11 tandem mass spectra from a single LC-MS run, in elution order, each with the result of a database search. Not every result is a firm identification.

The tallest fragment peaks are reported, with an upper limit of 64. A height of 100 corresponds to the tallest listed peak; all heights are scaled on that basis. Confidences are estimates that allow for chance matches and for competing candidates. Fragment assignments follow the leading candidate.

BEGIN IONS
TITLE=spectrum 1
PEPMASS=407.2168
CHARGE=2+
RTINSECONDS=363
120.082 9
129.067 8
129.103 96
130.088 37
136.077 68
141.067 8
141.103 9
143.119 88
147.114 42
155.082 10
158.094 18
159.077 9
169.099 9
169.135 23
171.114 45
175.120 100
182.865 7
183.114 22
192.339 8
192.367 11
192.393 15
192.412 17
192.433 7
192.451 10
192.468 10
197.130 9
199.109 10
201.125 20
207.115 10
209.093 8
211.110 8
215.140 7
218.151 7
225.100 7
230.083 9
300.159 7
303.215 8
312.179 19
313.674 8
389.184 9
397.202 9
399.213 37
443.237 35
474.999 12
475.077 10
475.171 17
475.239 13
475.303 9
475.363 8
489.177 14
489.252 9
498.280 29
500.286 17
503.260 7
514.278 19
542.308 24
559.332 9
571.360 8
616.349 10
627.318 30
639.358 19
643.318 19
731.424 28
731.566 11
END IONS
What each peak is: none
Ranked matches: not identified

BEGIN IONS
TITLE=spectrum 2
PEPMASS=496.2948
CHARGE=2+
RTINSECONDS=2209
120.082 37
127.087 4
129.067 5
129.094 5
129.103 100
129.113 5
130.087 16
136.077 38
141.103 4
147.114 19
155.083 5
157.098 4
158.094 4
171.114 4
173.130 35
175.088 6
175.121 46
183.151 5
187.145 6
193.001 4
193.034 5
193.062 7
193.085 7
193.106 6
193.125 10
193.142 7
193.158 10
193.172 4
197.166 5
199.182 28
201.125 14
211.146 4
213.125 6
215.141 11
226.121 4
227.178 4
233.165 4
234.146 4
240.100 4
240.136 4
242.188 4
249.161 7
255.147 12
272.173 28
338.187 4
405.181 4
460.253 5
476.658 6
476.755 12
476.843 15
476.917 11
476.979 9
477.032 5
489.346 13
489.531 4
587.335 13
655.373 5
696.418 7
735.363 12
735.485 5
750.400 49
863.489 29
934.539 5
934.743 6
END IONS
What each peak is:
y1	175.121
y2	272.173
y4	587.335
y5	750.400
y6	863.489
b2	242.188
y1-NH3	158.094
y2-NH3	255.147
immonium Y	136.077
Ranked matches: {"KLYLW(ox)PR": "medium, 75%"}

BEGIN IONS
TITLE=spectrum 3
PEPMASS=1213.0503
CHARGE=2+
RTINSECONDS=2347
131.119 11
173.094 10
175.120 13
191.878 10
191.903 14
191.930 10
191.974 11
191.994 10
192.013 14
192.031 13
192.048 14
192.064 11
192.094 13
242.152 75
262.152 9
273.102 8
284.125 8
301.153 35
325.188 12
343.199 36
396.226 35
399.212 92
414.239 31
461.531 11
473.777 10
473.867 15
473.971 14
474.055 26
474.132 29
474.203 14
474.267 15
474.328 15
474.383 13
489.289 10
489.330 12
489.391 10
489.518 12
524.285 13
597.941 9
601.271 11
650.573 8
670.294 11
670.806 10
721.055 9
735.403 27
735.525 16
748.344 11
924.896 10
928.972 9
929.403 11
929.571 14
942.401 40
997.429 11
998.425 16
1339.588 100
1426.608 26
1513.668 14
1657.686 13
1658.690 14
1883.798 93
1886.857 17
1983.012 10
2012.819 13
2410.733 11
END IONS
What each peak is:
y1	175.120
y2	262.152
y3	399.212
y5	601.271
y6	748.344
y11	1339.588
y11^2	670.294
y12	1426.608
y15	1657.686
y17	1883.798
y17^2	942.401
b2	242.152
b3	343.199
b4	414.239
y18-H2O^2	997.429
b3-H2O	325.188
b4-H2O	396.226
b5-H2O	524.285
internal TA	173.094
internal PEG	284.125
internal QTA	301.153
y15 isotope	1658.690
Ranked matches: {"LQTAQPEGSSSPPM(diox)FSFSDHSR": "fairly high, 85%"}
Molecular formula: C102H153N29O38S
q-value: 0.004
Order not fixed by the main ion series: L1-Q2, P6-E7, G8-S10, P12-S16, S18-D19

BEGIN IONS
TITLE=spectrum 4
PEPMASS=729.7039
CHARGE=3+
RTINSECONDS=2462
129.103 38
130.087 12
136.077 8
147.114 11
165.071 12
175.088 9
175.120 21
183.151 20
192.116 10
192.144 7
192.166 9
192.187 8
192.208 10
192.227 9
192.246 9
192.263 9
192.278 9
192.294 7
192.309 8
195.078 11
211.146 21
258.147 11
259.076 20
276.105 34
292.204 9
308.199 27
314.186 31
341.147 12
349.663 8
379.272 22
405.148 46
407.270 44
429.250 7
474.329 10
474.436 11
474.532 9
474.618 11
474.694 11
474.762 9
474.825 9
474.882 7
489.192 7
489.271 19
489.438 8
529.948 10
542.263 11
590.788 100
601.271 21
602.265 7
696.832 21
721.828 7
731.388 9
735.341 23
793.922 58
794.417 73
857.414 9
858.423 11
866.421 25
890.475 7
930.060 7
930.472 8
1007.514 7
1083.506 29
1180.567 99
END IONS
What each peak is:
y1	175.120
y7	857.414
y9	1083.506
y9^2	542.263
y10	1180.567
y10^2	590.788
y14^2	793.922
b2	276.105
b3	405.148
b5	601.271
b2-NH3	259.076
b3-CH4SO	341.147
internal PPL	308.199
internal VPPL	407.270
y14^2 isotope	794.417
Ranked matches: {"M(ox)QEPVPPLVPPEHSELSER": "fairly high, 90%"}
Molecular formula: C95H151N25O32S
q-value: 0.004
Order not fixed by the main ion series: M1-Q2, P4-V5, P6-V9, P11-E12, H13-E18

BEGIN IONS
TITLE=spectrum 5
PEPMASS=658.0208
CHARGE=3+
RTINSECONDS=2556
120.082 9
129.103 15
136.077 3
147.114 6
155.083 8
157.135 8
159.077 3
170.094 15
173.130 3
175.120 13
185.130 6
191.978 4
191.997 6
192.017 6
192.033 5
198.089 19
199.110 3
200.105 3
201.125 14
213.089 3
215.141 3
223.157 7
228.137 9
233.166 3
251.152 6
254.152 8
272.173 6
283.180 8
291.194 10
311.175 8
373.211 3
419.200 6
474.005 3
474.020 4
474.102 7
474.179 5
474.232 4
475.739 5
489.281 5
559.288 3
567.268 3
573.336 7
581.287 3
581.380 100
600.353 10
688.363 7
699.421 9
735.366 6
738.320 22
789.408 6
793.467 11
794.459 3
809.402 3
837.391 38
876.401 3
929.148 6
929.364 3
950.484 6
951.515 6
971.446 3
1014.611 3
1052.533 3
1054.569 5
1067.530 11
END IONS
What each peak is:
y1	175.120
y5	581.380
y5^2	291.194
y7	793.467
b8	738.320
b9	837.391
b9^2	419.200
b10	950.484
b10^2	475.739
b13-H2O^2	581.287
internal LA-CO	157.135
internal AS	159.077
internal LA	185.130
internal PD	213.089
Ranked matches: {"HSVNGEGGVLASAPDPPVLR": "medium, 65%"}

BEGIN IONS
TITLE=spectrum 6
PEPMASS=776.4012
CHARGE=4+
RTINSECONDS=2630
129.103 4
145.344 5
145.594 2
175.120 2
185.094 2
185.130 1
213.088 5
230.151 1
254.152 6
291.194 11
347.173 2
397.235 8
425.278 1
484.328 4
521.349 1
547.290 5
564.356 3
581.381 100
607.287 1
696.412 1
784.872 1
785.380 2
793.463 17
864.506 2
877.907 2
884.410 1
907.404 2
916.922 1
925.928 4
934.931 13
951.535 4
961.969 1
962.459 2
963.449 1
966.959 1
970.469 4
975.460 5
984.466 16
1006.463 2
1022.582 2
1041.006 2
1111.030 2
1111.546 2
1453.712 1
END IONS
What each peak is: none
Ranked matches: no confident match

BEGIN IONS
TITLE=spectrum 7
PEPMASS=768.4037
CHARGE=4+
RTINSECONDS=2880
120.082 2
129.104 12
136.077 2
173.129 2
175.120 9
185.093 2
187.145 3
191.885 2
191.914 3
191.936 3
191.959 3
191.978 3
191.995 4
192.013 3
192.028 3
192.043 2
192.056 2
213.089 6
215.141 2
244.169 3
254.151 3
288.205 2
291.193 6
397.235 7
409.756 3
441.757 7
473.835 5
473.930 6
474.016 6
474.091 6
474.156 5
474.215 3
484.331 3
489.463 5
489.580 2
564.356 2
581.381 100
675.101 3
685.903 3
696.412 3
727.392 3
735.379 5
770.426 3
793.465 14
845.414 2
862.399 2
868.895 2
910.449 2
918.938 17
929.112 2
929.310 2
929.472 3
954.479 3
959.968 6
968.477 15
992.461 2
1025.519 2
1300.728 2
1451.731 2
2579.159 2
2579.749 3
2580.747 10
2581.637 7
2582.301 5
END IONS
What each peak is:
y1	175.120
y2	288.205
y4	484.331
y5	581.381
y5^2	291.193
y6	696.412
y7	793.465
y7^2	397.235
b18^2	918.938
b19^2	968.477
y5-NH3	564.356
b19-NH3^2	959.968
a2	173.129
internal PD-CO	185.093
internal PD	213.089
Ranked matches: {"VTKWQASEPAHSVN(deam)GEGGVLASAPDPPVLR": "fairly high, 85%"}
Molecular formula: C135H212N38O44
Order not fixed by the main ion series: V1-G18, L20-A23, P27-V28

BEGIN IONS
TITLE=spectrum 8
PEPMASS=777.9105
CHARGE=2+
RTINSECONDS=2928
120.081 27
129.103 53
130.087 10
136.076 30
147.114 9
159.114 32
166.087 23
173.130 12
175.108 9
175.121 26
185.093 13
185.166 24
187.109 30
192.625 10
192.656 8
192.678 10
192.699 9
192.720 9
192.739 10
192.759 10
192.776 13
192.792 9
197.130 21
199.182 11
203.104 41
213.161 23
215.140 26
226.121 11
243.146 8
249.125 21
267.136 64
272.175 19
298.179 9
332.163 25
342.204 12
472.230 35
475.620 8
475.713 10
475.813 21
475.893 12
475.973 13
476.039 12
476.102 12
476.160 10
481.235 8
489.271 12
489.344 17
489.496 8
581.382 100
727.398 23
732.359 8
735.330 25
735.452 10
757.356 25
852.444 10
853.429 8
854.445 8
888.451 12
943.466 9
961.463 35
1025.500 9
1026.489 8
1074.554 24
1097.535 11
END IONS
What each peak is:
y1	166.087
y2	267.136
b2	187.109
b7	732.359
b9	961.463
b9^2	481.235
b10	1074.554
y2-H2O	249.125
b9-H2O^2	472.230
a2	159.114
immonium F	120.081
Ranked matches: {"SVNKTDSQTLLTTF": "high, 99%"}
Molecular formula: C67H111N17O25
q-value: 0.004
Order not fixed by the main ion series: S1-V2, N3-S7, Q8-T9, L11-T12

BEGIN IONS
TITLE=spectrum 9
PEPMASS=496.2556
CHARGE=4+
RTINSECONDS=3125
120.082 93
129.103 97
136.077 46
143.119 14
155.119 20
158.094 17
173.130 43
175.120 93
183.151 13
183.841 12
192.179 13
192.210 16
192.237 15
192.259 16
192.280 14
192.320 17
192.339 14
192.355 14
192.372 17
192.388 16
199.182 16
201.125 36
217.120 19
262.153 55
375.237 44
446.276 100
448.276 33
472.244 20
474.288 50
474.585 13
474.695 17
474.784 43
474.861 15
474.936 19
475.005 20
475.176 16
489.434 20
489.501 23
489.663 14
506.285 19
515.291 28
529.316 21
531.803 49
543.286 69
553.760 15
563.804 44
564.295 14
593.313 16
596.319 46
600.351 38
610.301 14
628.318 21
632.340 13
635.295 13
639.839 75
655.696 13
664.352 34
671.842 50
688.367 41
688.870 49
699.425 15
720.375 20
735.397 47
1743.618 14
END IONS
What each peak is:
y1	175.120
y2	262.153
y3	375.237
y4	446.276
y5	593.313
y6	664.352
y10^2	563.804
y12^2	671.842
y13^2	720.375
b4	472.244
b5	543.286
b10^2	553.760
b11^2	610.301
y1-NH3	158.094
y5-CH4SO	529.316
y6-CH4SO	600.351
y7-CH4SO	699.425
y10-CH4SO^2	531.803
y12-CH4SO^2	639.839
y13-CH4SO^2	688.367
a5	515.291
y13-CH4SO^2 isotope	688.870
Ranked matches: {"KVDEAPSEDLLVAM(ox)ALSR with a sodium ion in place of a proton (+21.982 Da); the site is not settled": "fairly high, 90%"}

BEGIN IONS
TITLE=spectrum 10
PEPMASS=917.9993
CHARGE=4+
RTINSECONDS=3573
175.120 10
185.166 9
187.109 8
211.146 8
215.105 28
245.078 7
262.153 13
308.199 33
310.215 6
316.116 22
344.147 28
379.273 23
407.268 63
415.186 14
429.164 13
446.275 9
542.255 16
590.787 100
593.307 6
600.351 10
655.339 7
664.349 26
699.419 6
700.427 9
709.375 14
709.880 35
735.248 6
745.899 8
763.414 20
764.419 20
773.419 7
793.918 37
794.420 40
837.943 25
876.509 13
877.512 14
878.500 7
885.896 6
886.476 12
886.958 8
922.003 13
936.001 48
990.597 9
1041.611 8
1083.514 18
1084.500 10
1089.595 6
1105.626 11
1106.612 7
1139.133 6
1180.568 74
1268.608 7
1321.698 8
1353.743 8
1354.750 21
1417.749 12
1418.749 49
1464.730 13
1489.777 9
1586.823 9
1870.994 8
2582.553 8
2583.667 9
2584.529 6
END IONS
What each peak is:
y1	175.120
y9	1083.514
y9^2	542.255
y10	1180.568
y10^2	590.787
y13	1489.777
y14	1586.823
y14^2	793.918
b3	310.215
b4	407.268
b21^2	1139.133
a2	185.166
a4	379.273
internal PPL	308.199
y14^2 isotope	794.420
Ranked matches: {"LVPPLVPQRPAQGLM(diox)QEPVPPLVPPEHSELSER": "very low, 35%"}

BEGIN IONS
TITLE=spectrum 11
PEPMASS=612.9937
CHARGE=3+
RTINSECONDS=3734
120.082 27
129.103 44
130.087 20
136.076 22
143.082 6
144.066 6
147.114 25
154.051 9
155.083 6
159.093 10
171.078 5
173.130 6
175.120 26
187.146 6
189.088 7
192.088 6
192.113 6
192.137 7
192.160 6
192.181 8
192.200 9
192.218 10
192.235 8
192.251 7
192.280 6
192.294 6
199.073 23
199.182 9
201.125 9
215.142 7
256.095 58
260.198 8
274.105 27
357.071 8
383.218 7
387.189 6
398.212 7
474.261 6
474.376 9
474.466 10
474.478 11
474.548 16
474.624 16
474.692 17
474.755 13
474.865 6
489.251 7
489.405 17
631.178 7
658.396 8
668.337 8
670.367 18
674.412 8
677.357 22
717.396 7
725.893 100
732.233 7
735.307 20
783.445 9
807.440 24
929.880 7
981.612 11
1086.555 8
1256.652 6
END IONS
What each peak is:
y1	175.120
y3	383.218
y3^2	192.113
y6	670.367
y7	783.445
y10	1086.555
y12	1256.652
y13^2	677.357
y14^2	725.893
b3	274.105
b4	387.189
b2-H2O	199.073
b3-H2O	256.095
a2	189.088
Ranked matches: {"DTGLPPGLSSELSSLAHR": "high, 99%"}
Molecular formula: C78H129N23O28
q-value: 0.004
Order not fixed by the main ion series: D1-G3, G7-L8, S9-E11, S13-L15, A16-H17

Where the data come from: The sample comes from Homo sapiens. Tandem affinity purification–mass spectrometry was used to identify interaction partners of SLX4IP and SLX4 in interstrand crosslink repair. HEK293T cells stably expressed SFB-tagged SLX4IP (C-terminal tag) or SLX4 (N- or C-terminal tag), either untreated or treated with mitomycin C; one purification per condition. The proteins were cleaved with trypsin. Spectra were recorded on Q Exactive using HCD fragmentation.